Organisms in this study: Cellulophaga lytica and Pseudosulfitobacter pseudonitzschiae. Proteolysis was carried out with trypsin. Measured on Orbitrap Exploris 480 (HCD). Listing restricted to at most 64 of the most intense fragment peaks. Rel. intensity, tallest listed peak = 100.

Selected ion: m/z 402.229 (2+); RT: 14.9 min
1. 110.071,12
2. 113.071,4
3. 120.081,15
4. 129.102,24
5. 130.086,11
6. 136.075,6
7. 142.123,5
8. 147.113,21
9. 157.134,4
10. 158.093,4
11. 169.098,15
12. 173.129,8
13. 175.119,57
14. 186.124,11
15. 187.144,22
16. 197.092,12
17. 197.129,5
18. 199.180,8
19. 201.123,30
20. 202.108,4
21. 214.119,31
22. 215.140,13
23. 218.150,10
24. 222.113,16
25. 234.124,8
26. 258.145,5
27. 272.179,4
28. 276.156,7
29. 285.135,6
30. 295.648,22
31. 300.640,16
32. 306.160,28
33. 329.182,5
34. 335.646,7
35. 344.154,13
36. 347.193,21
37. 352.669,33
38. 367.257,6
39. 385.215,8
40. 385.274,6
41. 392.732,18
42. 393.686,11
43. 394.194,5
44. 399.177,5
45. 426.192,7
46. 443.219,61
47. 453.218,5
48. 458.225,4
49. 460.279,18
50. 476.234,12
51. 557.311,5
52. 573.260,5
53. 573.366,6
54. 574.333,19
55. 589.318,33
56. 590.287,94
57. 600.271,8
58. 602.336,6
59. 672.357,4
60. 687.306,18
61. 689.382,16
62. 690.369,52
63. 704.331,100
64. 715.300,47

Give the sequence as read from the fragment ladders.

The precursor's neutral mass is 802.443 Da, given m/z 402.229 and charge 2+.

y series (read from the C-terminus; start 19.018, water plus a proton):
y1 147.113: +128.095 = K
y2 218.150: +71.037 = A
y3 347.193: +129.043 = E
y4 476.234: +129.041 = E
y5 589.318: +113.084 = L/I
y6 690.369: +101.051 = T
Beyond the last y ion, up to the whole peptide (MH+): 113.08 = L/I

The match is ITLEEAK (calculated mass 802.444 Da). The steps do not tell L from I, so the letters chosen there are not shown by the ladders.

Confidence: 0.99
Fragment annotation:
- y1-H2O, 129.102
- y1-NH3, 130.086
- y1, 147.113
- a2, 187.144
- b2-H2O, 197.129
- y2-NH3, 201.123
- b2, 215.140
- y2, 218.150
- y3-H2O, 329.182
- y3, 347.193
- y4-H2O, 458.225
- y4, 476.234
- y5, 589.318
- y6-H2O, 672.357
- y6, 690.369